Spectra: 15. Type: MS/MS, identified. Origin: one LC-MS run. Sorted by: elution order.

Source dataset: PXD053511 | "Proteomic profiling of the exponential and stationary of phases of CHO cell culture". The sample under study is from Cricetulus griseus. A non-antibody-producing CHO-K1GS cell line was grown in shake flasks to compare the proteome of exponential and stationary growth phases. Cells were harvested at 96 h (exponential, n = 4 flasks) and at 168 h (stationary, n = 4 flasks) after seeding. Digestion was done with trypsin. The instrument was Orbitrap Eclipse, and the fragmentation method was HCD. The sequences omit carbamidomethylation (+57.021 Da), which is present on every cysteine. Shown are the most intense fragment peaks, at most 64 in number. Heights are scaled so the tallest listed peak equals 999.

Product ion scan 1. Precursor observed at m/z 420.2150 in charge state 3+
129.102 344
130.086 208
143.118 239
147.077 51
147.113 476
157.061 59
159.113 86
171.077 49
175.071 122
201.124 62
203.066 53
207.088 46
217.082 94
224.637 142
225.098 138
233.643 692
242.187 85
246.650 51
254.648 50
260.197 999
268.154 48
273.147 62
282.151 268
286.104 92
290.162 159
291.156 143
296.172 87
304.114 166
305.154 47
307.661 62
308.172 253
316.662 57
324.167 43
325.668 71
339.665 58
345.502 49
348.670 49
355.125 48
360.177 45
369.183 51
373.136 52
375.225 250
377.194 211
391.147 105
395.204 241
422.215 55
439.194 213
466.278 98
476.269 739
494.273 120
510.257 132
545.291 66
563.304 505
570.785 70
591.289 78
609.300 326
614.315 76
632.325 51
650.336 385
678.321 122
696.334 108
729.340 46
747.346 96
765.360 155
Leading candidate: GIHSVDSSTDIK
Estimated confidence: 0.99
Precursor mass error: +2.4 ppm
Peaks accounted for:
ion	m/z
y1-H2O	129.102
y1-NH3	130.086
a2	143.118
int. SS-CO	147.077
y1	147.113
int. SS-H2O	157.061
int. SS	175.071
int. DS	203.066
int. HS-H2O	207.088
int. TD	217.082
int. HS	225.098
y2-H2O	242.187
y2	260.197
y5-H2O 2+	273.147
int. STD-H2O	286.104
b3-H2O	290.162
int. STD	304.114
b6 2+	305.154
b3	308.172
int. HSV	324.167
y6 2+	325.668
b7-H2O 2+	339.665
b7 2+	348.670
y3	375.225
b4-H2O	377.194
int. DSST	391.147
b4	395.204
int. HSVD	439.194
a5	466.278
y4	476.269
b5	494.273
y5-H2O	545.291
y5	563.304
b6-H2O	591.289
b6	609.300
y6-H2O	632.325
y6	650.336
b7-H2O	678.321
b7	696.334
y7-H2O	747.346
y7	765.360

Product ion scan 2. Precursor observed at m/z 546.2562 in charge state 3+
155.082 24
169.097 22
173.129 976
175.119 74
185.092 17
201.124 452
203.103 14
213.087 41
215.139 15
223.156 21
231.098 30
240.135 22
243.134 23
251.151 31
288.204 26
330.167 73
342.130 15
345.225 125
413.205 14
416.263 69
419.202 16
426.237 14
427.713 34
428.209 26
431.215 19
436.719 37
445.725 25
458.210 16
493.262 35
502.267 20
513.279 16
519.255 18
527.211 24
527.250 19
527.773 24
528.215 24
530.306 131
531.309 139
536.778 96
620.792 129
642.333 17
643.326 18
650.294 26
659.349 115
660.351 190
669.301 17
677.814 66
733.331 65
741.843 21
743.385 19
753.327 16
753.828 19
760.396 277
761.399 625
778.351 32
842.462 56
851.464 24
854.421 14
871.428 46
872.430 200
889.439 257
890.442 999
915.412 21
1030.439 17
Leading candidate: GPQNPLDHQMNTER
Estimated confidence: 0.90
Precursor mass error: +2.7 ppm
Peaks accounted for:
ion	m/z
b2	155.082
y1	175.119
y7 2+	458.210
y4	519.255
y13 3+	527.250
y10 2+	620.792
y5	650.294
y11-NH3 2+	669.301
y11 2+	677.814
y12-NH3 2+	733.331
y12 2+	741.843
y6	778.351
y7	915.412
y8	1030.439
Probably mixed in: SLETENAGLR, 2+, precursor 545.28. Ions: b2 201.124, y2 288.204, b3 330.167, y3 345.225, y4 416.263, b4 431.215, y5 530.306, y6 659.349, y7 760.396, y8 889.439

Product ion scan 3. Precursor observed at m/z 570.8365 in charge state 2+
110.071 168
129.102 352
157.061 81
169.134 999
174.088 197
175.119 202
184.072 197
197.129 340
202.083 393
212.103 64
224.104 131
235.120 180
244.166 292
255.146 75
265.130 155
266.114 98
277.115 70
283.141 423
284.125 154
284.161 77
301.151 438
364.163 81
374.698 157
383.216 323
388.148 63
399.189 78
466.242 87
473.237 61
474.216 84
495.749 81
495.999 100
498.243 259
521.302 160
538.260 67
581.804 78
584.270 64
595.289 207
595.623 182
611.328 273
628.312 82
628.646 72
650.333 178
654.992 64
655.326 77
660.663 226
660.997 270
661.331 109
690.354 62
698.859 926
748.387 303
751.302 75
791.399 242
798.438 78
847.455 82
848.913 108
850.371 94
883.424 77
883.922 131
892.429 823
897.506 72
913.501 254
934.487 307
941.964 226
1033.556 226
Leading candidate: VKGDVDLAVPK
Estimated confidence: 0.90
Precursor mass error: +3.0 ppm
Peaks accounted for:
ion	m/z
y1-H2O	129.102
y2	244.166
y10 2+	521.302
b8	798.438
b9	897.506
y9	913.501
Probably mixed in: NSVPVSDGQPHEVSVHIDAHR, 4+, precursor 570.78. Ions: y1 175.119, b2 202.083, b3 301.151, y3 383.216, y4 498.243, y5 611.328, y6 748.387, y7 847.455, y8 934.487, y9 1033.556

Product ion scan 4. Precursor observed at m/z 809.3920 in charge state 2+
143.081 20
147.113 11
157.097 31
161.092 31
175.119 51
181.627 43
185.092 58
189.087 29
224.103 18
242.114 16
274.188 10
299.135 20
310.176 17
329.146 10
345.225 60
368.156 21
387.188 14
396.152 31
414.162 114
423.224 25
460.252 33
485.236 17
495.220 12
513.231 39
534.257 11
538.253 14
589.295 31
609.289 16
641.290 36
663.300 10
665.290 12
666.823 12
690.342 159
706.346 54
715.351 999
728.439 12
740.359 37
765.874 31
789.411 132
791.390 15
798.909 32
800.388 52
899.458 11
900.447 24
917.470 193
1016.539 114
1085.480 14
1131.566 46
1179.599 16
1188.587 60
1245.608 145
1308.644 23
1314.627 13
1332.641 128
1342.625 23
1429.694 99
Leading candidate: STPSGGDVQVTEDAVR
Estimated confidence: 0.99
Precursor mass error: +3.2 ppm
From protein: Transcription initiation factor IIF subunit alpha (Gtf2f1, A0A8C2LLC1)
Species: Cricetulus griseus
Peaks accounted for:
ion	m/z
int. PS-CO	157.097
a2	161.092
y1	175.119
int. PS	185.092
b2	189.087
int. PSG-H2O	224.103
int. PSG	242.114
y2	274.188
int. PSGG	299.135
int. GGDV	329.146
y3	345.225
int. PSGGD	414.162
y4	460.252
int. PSGGDV	513.231
y5	589.295
y13 2+	666.823
y6	690.342
y14-H2O 2+	706.346
y14 2+	715.351
y15 2+	765.874
y7	789.411
prec-H2O 2+	800.388
y8-H2O	899.458
y8-NH3	900.447
y8	917.470
y9	1016.539
y10	1131.566
y11	1188.587
y12	1245.608
y13-H2O	1314.627
y13	1332.641
y14	1429.694

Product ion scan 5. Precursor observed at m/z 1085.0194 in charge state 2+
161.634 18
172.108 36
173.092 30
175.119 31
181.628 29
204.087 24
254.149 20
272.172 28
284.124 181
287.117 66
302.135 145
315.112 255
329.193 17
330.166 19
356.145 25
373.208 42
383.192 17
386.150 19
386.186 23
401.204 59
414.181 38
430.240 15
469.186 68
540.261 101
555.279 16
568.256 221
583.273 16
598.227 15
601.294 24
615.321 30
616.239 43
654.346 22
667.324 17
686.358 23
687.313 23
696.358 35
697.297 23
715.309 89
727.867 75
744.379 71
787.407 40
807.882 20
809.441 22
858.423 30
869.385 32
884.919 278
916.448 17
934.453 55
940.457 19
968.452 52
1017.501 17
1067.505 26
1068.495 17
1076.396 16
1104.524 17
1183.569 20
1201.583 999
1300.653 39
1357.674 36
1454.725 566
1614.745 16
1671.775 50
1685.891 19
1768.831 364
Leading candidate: ATEVPGCPGVPSTETAGQTGPR
Estimated confidence: 0.99
Precursor mass error: +3.4 ppm
From protein: Alpha-taxilin (Txlna, G3H949)
Species: Cricetulus griseus
Peaks accounted for:
ion	m/z
b2	173.092
y1	175.119
int. VPG	254.149
y2	272.172
b3-H2O	284.124
b3	302.135
int. PGC	315.112
y3	329.193
int. TEV	330.166
a4	373.208
b4-H2O	383.192
b4	401.204
int. VPGC	414.181
y4	430.240
int. PGCPG	469.186
b6	555.279
int. PGCPGV	568.256
y12 2+	601.294
y6	615.321
y7	686.358
a7	687.313
b7-H2O	697.297
b7	715.309
y15 2+	727.867
y8	787.407
y16 2+	807.882
b9	869.385
y18 2+	884.919
y9	916.448
y19 2+	934.453
a10	940.457
b10	968.452
y10	1017.501
y11	1104.524
y12-H2O	1183.569
y12	1201.583
y13	1300.653
y14	1357.674
y15	1454.725
y16	1614.745
y17	1671.775
y18	1768.831

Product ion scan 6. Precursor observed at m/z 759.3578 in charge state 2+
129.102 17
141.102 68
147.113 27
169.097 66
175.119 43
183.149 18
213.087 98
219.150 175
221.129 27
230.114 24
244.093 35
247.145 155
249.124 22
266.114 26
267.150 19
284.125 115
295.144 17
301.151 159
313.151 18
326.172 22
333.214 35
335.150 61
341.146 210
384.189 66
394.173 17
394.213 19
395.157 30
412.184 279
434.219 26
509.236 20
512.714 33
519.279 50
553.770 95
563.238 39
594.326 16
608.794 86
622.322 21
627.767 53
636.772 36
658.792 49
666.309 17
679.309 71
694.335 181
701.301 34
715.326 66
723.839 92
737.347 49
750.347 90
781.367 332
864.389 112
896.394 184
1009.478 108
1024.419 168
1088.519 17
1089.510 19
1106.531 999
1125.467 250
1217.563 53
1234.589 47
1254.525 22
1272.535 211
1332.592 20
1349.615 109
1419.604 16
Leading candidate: APDQPLDSPYVCR
Estimated confidence: 0.99
Precursor mass error: +2.0 ppm
Peaks accounted for:
ion	m/z
a2	141.102
b2	169.097
y1	175.119
int. PD	213.087
int. DQ	244.093
b3-H2O	266.114
b3	284.125
int. PLD	326.172
y2	335.150
int. PDQ	341.146
a4	384.189
b4-H2O	394.173
b4-NH3	395.157
b4	412.184
y3	434.219
b5	509.236
y9 2+	553.770
a6	594.326
y10-H2O 2+	608.794
b6	622.322
y11-H2O 2+	666.309
y5	694.335
y12-NH3 2+	715.326
y12 2+	723.839
b7	737.347
prec-H2O 2+	750.347
y6	781.367
y7	896.394
y8	1009.478
y9-H2O	1088.519
y9-NH3	1089.510
y9	1106.531
y10-NH3	1217.563
y10	1234.589
y11-NH3	1332.592
y11	1349.615
Probably mixed in: VFFTCNACGESVK, 2+, precursor 759.84. Ions: y1 147.113, b2 247.145, y3 333.214, b3 394.213, y5 519.279, y6 679.309, y8 864.389, y9 1024.419, y10 1125.467, y11 1272.535, y12 1419.604

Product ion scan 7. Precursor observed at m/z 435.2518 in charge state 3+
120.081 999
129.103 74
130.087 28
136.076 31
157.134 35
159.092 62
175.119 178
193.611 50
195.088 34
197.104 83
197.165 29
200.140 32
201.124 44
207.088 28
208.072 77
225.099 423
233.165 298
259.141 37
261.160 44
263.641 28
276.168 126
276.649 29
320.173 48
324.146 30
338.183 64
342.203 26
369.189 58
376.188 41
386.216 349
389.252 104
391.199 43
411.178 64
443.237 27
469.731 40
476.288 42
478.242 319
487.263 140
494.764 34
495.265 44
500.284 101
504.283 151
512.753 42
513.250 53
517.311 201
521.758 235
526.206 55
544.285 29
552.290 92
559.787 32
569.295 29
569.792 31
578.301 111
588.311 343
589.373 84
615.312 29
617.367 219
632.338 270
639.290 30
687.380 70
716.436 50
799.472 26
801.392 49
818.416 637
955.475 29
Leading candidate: KFDILVTTPNR
Estimated confidence: 0.99
Precursor mass error: +3.1 ppm
From protein: Probable ATP-dependent RNA helicase DDX52 (Ddx52, A0A8C2QLX9)
Species: Cricetulus griseus
Peaks accounted for:
ion	m/z
immonium F	120.081
y1	175.119
y3 2+	193.611
b2-NH3	259.141
b2	276.168
int. DIL	342.203
y3-NH3	369.189
int. FDI	376.188
y3	386.216
b3	391.199
a4	476.288
y4	487.263
b4	504.283
y5	588.311
a5	589.373
b5	617.367
y6	687.380
b6	716.436
b7-H2O	799.472
Probably mixed in: FLSHWDQITR, 3+, precursor 434.89. Ions: b2 261.160, y3 389.252, y4 517.311, y5 632.338, y6 818.416, y7 955.475

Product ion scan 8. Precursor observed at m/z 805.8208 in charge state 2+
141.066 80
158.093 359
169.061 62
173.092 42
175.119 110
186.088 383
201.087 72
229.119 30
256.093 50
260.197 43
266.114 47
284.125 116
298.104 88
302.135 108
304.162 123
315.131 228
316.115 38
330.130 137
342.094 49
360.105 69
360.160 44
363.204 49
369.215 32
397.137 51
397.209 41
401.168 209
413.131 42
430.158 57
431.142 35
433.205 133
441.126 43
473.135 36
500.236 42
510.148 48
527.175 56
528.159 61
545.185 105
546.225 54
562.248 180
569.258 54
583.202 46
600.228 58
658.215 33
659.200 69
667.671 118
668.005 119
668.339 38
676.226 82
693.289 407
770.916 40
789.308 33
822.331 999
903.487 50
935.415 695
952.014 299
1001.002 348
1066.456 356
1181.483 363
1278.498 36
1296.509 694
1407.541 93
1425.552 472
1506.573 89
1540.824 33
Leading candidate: NAEDDMIEMEEER
Estimated confidence: 0.99
Precursor mass error: +2.1 ppm
Peaks accounted for:
ion	m/z
a2	158.093
b2-NH3	169.061
int. AE-CO	173.092
y1	175.119
b2	186.088
int. AE	201.087
b3-NH3	298.104
y2	304.162
b3	315.131
int. AED	316.115
int. EDD-H2O	342.094
int. EDD	360.105
int. DMI	360.160
b4-NH3	413.131
b4	430.158
int. AEDD	431.142
y3	433.205
b5-H2O	527.175
b5-NH3	528.159
b5	545.185
y4	562.248
b6-H2O	658.215
b6-NH3	659.200
b6	676.226
y5	693.289
b7	789.308
y6	822.331
y7	935.415
y8	1066.456
y9	1181.483
y10-H2O	1278.498
y10	1296.509
y11-H2O	1407.541
y11	1425.552

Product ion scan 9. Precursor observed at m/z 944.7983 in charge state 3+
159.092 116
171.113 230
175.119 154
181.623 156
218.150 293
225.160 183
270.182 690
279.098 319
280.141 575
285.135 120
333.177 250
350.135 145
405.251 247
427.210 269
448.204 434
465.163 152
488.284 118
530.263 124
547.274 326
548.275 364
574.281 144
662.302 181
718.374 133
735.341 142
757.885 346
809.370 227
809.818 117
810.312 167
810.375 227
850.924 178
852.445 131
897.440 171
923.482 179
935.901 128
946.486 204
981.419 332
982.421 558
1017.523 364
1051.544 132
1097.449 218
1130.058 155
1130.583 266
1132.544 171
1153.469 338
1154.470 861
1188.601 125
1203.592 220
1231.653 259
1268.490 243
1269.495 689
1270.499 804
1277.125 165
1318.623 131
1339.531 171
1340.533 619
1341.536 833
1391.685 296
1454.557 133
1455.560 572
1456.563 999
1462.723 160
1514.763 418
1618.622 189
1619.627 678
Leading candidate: AAHFFSTLQEWPQTHQASISYTGPK
Estimated confidence: 0.90
Precursor mass error: +2.2 ppm
From protein: Acylglycerol kinase, mitochondrial (Agk, G3HGK7)
Species: Cricetulus griseus
Peaks accounted for:
ion	m/z
immonium W	159.092
b3	280.141
b4	427.210
y5-NH3	548.275
b5	574.281
y14 2+	757.885
y15 2+	850.924
y8	852.445
y23 3+	897.440
y9	923.482
y10	1051.544
y20 2+	1130.058
b10	1132.544
y11	1188.601
y21 2+	1203.592
y22 2+	1277.125
b11	1318.623
y14	1514.763
Probably mixed in: LGVYDADGDGDFDVDDAK, 2+, precursor 943.90. Ions: b2 171.113, y2 218.150, b3 270.182, y3 333.177, y4 448.204, y5 547.274, y6 662.302, y7 809.370, y9 981.419, y11 1153.469, y12 1268.490, y13 1339.531, b13 1340.533, y14 1454.557

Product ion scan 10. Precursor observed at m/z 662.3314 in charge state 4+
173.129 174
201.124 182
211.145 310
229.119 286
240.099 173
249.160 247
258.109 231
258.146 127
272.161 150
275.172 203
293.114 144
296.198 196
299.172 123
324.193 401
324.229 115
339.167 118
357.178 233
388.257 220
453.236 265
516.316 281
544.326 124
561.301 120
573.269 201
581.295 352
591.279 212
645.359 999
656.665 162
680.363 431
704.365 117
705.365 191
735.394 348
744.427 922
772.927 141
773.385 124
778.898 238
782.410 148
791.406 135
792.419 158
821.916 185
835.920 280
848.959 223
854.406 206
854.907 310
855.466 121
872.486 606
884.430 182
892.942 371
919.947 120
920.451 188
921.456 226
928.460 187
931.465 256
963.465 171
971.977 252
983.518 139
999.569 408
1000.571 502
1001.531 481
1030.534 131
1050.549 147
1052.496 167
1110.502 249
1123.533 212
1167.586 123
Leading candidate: QGLYELSANNFELHVSQGDHFIK
Estimated confidence: 0.99
Precursor mass error: +3.4 ppm
Peaks accounted for:
ion	m/z
int. LSA	272.161
b3	299.172
y4	544.326
b5-H2O	573.269
b5	591.279
b6	704.365
y12 2+	705.365
b7-H2O	773.385
y13 2+	778.898
y14 2+	835.920
y15-NH3 2+	884.430
y15 2+	892.942
y16-NH3 2+	919.947
y16-NH3 2+ M+1	920.451
y16 2+	928.460
y8	931.465
y17-NH3 2+	963.465
y17 2+	971.977
y9	1030.534
y10	1167.586

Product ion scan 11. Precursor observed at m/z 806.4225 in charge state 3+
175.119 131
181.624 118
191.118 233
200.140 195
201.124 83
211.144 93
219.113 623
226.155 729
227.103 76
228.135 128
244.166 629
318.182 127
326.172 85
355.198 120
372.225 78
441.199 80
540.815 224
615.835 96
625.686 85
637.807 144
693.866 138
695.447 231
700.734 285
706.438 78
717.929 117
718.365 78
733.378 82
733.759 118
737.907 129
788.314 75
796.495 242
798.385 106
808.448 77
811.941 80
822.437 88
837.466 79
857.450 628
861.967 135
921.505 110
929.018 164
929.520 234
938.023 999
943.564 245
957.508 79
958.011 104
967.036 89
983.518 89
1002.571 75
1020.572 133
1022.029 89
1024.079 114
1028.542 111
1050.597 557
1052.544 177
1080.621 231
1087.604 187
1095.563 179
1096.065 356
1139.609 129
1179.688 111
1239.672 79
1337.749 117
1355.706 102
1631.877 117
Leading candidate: NIFETVPVTADGVPVSDRPFTR
Estimated confidence: 0.90
Precursor mass error: +2.9 ppm
Peaks accounted for:
ion	m/z
y1	175.119
a2	200.140
b2	228.135
y11 2+	615.835
y16 2+	857.450
y18 2+	957.508
y18 2+ M+1	958.011
b9-H2O	983.518
y19 2+	1022.029
y20 2+	1095.563
y20 2+ M+1	1096.065
Probably mixed in: AFVPKPEVDVGVVHFTPLIQPK, 3+, precursor 806.46. Ions: b2 219.113, y2 244.166, b3 318.182, y3 372.225, y6 695.447, y7 796.495, y8 943.564, y9 1080.621, b11 1139.609, y10 1179.688, b13 1337.749

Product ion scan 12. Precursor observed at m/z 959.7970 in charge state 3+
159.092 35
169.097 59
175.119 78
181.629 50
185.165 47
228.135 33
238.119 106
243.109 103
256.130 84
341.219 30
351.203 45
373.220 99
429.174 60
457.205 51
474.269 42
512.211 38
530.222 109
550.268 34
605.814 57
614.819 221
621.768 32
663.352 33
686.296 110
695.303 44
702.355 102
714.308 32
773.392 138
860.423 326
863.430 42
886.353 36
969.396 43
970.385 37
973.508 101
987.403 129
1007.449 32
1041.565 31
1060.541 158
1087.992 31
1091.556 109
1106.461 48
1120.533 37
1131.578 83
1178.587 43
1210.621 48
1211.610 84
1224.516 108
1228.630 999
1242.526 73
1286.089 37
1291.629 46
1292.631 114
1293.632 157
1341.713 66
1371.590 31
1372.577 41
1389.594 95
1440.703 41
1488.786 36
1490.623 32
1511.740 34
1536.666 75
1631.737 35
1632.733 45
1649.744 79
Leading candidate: NQGETPSGDTPGTFFLPASLSANNTPTR
Estimated confidence: 0.99
Precursor mass error: +4.0 ppm
Peaks accounted for:
ion	m/z
int. PA	169.097
y1	175.119
int. TPG-H2O	238.119
b2	243.109
int. TPG	256.130
y3	373.220
b4	429.174
y4	474.269
b5-H2O	512.211
b5	530.222
int. PGTFF	550.268
y12-H2O 2+	605.814
y12 2+	614.819
int. PGTFFL	663.352
y6	702.355
b7	714.308
y7	773.392
y8	860.423
b9	886.353
b10-H2O	969.396
b10-NH3	970.385
y9	973.508
b10	987.403
y10	1060.541
y11	1131.578
y12-H2O	1210.621
y12-NH3	1211.610
b13-H2O	1224.516
y12	1228.630
b13	1242.526
y13	1341.713
b14-H2O	1371.590
b14-NH3	1372.577
b14	1389.594
y14	1488.786
b15	1536.666
b16-H2O	1631.737
b16-NH3	1632.733
b16	1649.744

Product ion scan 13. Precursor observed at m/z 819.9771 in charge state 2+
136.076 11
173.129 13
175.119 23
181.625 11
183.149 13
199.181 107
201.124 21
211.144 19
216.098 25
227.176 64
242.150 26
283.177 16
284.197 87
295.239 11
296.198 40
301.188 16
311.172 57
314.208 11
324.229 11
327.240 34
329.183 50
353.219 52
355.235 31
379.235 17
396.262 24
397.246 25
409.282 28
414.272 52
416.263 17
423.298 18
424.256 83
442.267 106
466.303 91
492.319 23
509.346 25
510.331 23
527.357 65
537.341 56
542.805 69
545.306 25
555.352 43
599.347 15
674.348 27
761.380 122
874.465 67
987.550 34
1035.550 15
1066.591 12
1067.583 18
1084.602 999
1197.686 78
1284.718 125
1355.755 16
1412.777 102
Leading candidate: LLGASLPLLSEEQLR
Estimated confidence: 0.99
Precursor mass error: +2.7 ppm
From protein: Myb-binding protein 1A isoform X3 (Mybbp1a, A0A9J7GDD4)
Species: Cricetulus griseus
Peaks accounted for:
ion	m/z
int. SL-CO	173.129
y1	175.119
int. LP-CO	183.149
a2	199.181
int. SL	201.124
int. LP	211.144
int. GAS	216.098
b2	227.176
int. QL	242.150
b3	284.197
int. LLS-H2O	296.198
int. LLS	314.208
int. LPL	324.229
a4	327.240
int. LGAS	329.183
b4	355.235
a5	414.272
y3	416.263
b5-H2O	424.256
b5	442.267
a6	527.357
b6-H2O	537.341
y9 2+	542.805
y4	545.306
b6	555.352
y10 2+	599.347
y5	674.348
y6	761.380
y7	874.465
y8	987.550
y9-H2O	1066.591
y9-NH3	1067.583
y9	1084.602
y10	1197.686
y11	1284.718
y12	1355.755
y13	1412.777

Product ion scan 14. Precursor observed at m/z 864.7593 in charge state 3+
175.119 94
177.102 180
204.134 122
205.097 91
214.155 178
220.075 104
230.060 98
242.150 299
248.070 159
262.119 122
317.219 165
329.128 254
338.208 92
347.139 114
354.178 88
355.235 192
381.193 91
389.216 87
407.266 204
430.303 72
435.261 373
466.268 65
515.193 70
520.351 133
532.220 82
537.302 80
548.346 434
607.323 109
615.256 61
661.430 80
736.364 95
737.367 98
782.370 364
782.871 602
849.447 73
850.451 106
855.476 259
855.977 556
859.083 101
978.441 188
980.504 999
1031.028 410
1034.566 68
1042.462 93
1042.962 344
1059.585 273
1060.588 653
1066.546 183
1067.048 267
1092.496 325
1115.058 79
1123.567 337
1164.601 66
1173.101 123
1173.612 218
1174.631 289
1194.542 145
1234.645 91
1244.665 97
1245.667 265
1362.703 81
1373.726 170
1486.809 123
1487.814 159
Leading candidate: CSVNATPQQMLQAEKEVENFLR
Estimated confidence: 0.90
Precursor mass error: +3.4 ppm
Peaks accounted for:
ion	m/z
y1	175.119
a2	220.075
b2-H2O	230.060
b2	248.070
b3-H2O	329.128
b3	347.139
int. PQQ	354.178
y6 2+	389.216
b5-NH3	515.193
b5	532.220
b6-H2O	615.256
prec-NH3 3+	859.083
y16 2+	980.504
y17 2+	1031.028
y8	1034.566
y18 2+	1066.546
y18 2+ M+1	1067.048
y19-NH3 2+	1115.058
y19 2+	1123.567
y20 2+	1173.101
y20 2+ M+1	1173.612
y10	1234.645
y11	1362.703

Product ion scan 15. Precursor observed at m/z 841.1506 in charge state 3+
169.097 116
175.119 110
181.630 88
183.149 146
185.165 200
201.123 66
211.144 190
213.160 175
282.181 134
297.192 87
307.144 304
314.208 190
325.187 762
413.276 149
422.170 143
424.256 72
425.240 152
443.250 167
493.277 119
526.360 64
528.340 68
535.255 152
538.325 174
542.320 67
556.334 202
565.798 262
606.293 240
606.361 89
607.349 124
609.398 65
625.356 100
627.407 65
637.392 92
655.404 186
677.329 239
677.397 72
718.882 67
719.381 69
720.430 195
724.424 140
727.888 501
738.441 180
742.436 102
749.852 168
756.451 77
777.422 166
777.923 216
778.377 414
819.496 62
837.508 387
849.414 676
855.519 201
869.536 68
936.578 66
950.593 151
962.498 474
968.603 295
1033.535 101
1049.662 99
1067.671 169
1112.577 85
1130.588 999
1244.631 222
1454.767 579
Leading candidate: LVETLVSLLVPLNPALATAALDCK
Estimated confidence: 0.99
Precursor mass error: +2.5 ppm
Peaks accounted for:
ion	m/z
int. PA	169.097
int. PL-CO	183.149
a2	185.165
int. SL	201.123
int. PL	211.144
b2	213.160
int. PAL	282.181
y2	307.144
a3	314.208
int. PLN	325.187
int. LVSL	413.276
y3	422.170
int. VPLN	424.256
b4-H2O	425.240
b4	443.250
int. PLNPA	493.277
a5	528.340
y4	535.255
b5-H2O	538.325
b5	556.334
y11 2+	565.798
y5	606.293
int. PLNPAL	606.361
a6	627.407
b6-H2O	637.392
b6	655.404
y6	677.329
y14-H2O 2+	718.882
y14-NH3 2+	719.381
b7-H2O	724.424
y14 2+	727.888
b7	742.436
y15 2+	777.422
y15 2+ M+1	777.923
y7	778.377
b8-H2O	837.508
y8	849.414
b8	855.519
b9-H2O	950.593
y9	962.498
b9	968.603
y10	1033.535
b10-H2O	1049.662
b10	1067.671
y11-H2O	1112.577
y11	1130.588
y12	1244.631
y14	1454.767